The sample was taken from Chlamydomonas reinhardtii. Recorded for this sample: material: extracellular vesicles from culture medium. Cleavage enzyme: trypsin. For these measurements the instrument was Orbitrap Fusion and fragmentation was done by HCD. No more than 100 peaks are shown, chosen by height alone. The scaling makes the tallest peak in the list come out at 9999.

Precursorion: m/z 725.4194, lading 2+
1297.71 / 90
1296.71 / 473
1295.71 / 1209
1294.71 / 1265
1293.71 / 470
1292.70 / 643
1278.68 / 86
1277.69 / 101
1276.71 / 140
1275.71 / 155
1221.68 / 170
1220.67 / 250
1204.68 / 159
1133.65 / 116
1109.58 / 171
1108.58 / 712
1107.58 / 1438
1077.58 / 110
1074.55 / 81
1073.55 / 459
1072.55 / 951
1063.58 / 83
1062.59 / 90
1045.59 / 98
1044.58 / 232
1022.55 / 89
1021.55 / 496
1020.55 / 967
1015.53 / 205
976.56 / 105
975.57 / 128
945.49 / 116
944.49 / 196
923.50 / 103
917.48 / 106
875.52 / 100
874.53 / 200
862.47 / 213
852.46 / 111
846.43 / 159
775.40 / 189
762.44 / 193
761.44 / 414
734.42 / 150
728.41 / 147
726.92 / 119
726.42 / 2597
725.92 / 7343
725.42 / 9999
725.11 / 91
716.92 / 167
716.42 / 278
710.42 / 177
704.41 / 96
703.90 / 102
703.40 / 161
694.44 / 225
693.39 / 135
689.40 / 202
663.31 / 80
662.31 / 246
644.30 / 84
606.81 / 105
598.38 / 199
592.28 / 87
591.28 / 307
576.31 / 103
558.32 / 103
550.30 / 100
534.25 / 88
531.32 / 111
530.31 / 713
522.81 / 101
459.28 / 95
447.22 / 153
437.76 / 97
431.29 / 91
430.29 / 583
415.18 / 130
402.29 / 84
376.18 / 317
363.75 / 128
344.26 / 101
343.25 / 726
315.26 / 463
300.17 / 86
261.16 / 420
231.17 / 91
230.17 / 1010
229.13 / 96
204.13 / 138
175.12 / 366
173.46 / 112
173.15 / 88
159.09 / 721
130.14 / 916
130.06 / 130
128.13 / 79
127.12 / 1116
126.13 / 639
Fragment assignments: 175.12 (y1), 576.31 (y6), 689.40 (y7), 852.46 (y8), 923.50 (y9), 1020.55 (y10), 1107.58 (y11), 343.25 (b1), 430.29 (b2), 598.38 (b4), 761.44 (b5), 874.53 (b6), 975.57 (b7), 1062.59 (b8), 1133.65 (b9), 1204.68 (b10), 1275.71 (b11), 229.13 (y2-NH3), 300.17 (y3-NH3), 1044.58 (b8-H2O), 315.26 (a1), 402.29 (a2), 716.42 (precursor-H2O²⁺), 725.42 (precursor²⁺), 230.17 (intact tag), 126.13 (tag reporter), 127.12 (tag reporter), 128.13 (tag reporter), 130.14 (tag reporter), 231.17 (intact tag iso1), 344.26 (b1 iso1), 431.29 (b2 iso1), 716.92 (precursor-H2O²⁺ iso1), 725.92 (precursor²⁺ iso1), 726.42 (precursor²⁺ iso2), 726.92 (precursor²⁺ iso3), 875.52 (b6 iso1), 1021.55 (y10 iso1), 1022.55 (y10 iso2), 1045.59 (b8-H2O iso1), 1108.58 (y11 iso1), 1109.58 (y11 iso2), 1276.71 (b11 iso1)
Best candidate: [TMT6plex]-ISPAYLTSAAAR
P(correct): 99%
Modifications: a TMT 6/10/11-plex tag on the N-terminus
Monoisotopic mass: 1448.8190 Da
Explained intensity: 71%
Cleavages seen: 11 of 11
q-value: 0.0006
Neutral mass: 1448.824 Da
Termini: one end was not made by the enzyme
Order not fixed by the main ion series: none